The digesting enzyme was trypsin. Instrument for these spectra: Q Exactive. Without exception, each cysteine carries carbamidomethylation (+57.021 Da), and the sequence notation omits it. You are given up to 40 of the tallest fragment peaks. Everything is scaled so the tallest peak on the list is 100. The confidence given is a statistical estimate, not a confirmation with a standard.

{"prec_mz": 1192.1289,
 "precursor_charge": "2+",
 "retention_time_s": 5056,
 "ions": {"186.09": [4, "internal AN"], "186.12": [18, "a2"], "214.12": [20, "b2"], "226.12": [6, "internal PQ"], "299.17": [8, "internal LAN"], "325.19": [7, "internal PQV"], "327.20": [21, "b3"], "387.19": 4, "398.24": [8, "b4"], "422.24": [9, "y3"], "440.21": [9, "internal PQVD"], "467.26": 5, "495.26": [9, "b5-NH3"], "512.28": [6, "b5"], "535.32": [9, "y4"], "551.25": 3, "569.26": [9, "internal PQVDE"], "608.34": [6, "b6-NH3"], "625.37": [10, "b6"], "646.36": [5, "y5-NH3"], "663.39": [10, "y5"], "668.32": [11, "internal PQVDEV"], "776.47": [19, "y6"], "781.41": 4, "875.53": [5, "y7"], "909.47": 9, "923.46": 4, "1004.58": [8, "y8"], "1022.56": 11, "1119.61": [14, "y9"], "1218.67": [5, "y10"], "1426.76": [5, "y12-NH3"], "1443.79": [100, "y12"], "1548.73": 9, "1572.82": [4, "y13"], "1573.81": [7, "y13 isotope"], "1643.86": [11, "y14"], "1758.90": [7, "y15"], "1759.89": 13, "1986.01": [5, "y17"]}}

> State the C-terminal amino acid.
Residue: lysine (K).

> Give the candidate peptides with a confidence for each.
1. NVLANIDAEPQVDEVLQLFQK 0.99

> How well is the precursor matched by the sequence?
The error is +0.1 ppm, given a calculated m/z of 1192.1288.

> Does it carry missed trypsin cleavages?
No missed cleavages.

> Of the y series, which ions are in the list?
y3, y4, y5, y6, y7, y8, y9, y10, y12, y13, y14, y15 and y17.